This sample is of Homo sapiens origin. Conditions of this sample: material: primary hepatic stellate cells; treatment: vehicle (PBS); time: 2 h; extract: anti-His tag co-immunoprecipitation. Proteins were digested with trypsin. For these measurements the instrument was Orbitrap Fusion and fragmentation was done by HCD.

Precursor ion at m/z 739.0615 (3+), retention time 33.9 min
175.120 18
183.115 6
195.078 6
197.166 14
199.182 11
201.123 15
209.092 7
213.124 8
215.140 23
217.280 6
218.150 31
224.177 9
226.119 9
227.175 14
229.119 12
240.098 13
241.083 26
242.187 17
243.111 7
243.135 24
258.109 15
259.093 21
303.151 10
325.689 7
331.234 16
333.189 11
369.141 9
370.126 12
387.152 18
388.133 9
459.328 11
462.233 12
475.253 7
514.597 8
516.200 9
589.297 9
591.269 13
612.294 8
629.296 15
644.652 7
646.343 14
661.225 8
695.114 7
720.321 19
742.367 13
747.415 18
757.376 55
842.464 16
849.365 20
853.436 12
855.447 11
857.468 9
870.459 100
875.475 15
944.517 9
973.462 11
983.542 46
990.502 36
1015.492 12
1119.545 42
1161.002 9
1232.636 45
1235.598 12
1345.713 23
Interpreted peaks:
  218.150 y(2)
  331.234 y(3)
  459.328 y(4)
  747.415 y(6)
  875.475 y(7)
  990.502 y(8)
  1119.545 y(9)
  1232.636 y(10)
  1345.713 y(11)
  242.187 b(2)
  757.376 b(6)
  870.459 b(7)
  983.542 b(8)
  201.123 y(2)-NH3
  224.177 b(2)-H2O
  612.294 b(5)-NH3
  853.436 b(7)-NH3
  842.464 a(7)
  199.182 II-CO internal
  215.140 LE-CO internal
  227.175 II internal
  240.098 EQ-H2O internal
  241.083 EE-H2O internal
  243.111 QN internal
  243.135 LE internal
  258.109 EQ internal
  259.093 EE internal
  303.151 C[Propionamide]K internal
  369.141 EEQ-H2O internal
  370.126 EEE-H2O internal
  387.152 EEQ internal
  388.133 EEE internal
Putative peptide: KLEEEQIILEDQNC[Propionamide]KLAK
Conf.: 99%
Chemical formula: C95H163N25O33S
Calculated mass: 2214.1566 Da
Matched intensity: 68%
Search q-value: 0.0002
From protein: Myosin-9 (MYH9, P35579)
Position in protein: 975-992
Order not shown by the fragments: K1-L2, E3-Q6, N13-C14, A17-K18